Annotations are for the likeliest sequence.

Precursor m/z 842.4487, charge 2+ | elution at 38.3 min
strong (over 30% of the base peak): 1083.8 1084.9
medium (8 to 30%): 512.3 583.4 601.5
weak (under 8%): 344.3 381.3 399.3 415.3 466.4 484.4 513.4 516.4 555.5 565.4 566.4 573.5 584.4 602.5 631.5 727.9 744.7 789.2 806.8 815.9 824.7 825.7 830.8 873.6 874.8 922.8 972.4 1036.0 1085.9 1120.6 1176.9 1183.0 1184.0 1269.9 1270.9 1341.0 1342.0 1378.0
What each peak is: 631.5 is y(5), 744.7 is y(6) +L, 873.6 is y(7) +E, 1083.8 is y(9) +PI, 1183.0 is y(10) +V, 1269.9 is y(11) +S, 1341.0 is y(12) +A, 415.3 is b(4), 601.5 is b(6) +SV, 583.4 is b(6)-H2O, 584.4 is b(6)-H2O iso1, 602.5 is b(6) iso1, 874.8 is y(7) iso1, 1084.9 is y(9) iso1, 1184.0 is y(10) iso1, 1270.9 is y(11) iso1, 1342.0 is y(12) iso1
Peptide candidates:
  TELASVPIELDQVNR - almost certain
Elemental formula: C72H122N20O26
Monoisotopic mass: 1682.8839 Da
Explained intensity: 80%
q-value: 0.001
Protein: IstB-like ATP binding family protein (TS59_0675, A0AAE2JTN0)
Order taken from the database: T1-L3, P7-I8, D11-R15

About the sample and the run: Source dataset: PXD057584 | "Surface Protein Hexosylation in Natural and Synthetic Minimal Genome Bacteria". The study covers Mycoplasmoides genitalium G37 and Mycoplasma mycoides subsp. capri str. GM12. Recorded for this sample: strain: JCVI-Syn3A; material: membrane-enriched cell fraction; genotype: synthetic minimal genome; medium: SP4 medium with 3 mg/mL maltose; time: stationary phase; extract: trypsin/Lys-C digest, C18 cleanup. The digesting enzyme was trypsin. Instrument for these spectra: LTQ Orbitrap Velos Pro. Expect fragment mass errors of up to 0.5 m/z.